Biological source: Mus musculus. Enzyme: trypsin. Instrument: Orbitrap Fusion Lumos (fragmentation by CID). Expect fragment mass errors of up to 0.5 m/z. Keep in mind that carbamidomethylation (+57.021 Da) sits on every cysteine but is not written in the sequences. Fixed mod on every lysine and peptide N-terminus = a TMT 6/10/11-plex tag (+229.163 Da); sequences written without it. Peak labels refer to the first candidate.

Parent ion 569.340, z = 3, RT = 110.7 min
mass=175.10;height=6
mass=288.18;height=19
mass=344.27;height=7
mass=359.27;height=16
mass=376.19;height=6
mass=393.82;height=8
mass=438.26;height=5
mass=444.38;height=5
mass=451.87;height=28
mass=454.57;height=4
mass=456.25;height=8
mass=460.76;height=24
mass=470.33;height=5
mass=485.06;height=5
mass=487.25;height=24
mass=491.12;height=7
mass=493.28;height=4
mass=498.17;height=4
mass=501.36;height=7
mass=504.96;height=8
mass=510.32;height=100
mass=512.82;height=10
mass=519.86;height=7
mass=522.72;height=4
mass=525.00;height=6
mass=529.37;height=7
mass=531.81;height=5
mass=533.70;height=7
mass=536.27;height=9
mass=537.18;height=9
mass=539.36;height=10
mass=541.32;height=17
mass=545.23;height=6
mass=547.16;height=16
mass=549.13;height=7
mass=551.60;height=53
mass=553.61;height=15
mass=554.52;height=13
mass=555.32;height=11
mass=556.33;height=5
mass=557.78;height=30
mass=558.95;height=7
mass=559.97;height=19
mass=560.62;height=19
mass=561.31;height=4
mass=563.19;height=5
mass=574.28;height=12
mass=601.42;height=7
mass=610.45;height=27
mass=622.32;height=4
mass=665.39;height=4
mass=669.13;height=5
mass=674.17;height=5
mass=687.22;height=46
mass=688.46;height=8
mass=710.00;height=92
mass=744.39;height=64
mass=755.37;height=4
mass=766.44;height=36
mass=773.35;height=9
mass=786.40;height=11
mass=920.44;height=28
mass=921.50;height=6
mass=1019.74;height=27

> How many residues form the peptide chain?
13 residues long.

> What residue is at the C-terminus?
Arginine, R.

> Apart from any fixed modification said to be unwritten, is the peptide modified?
No reportable modification.

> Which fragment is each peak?
175.10 → y1 +R
288.18 → y2 +L
359.27 → y3 +A
487.25 → y4 +Q
574.28 → y5 +S
687.22 → y6 +L
344.27 → y6^2+
786.40 → y7 +V
393.82 → y7^2+
456.25 → b2 +LL
773.35 → b5 +TDT
920.44 → b6 +F
460.76 → b6^2+
510.32 → b7^2+ +V
610.45 → b9^2+ +LS
710.00 → b11^2+ +QA
766.44 → b12^2+ +L
438.26 → b2-18
539.36 → b3-18
755.37 → b5-18
451.87 → b6-18^2+
501.36 → b7-18^2+
557.78 → b8-18^2+
601.42 → b9-18^2+
665.39 → b10-18^2+
529.37 → a3
921.50 → b6 M+1

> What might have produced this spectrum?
{"LLTDTFVLSQALR": 0.99}

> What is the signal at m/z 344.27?
The peak at m/z 344.27 is the ion y6^2+, which here means the last 6 residues (LSQALR), charge 2+.

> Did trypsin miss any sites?
Count: 0.

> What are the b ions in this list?
b2, b5, b6, b7, b9, b11 and b12.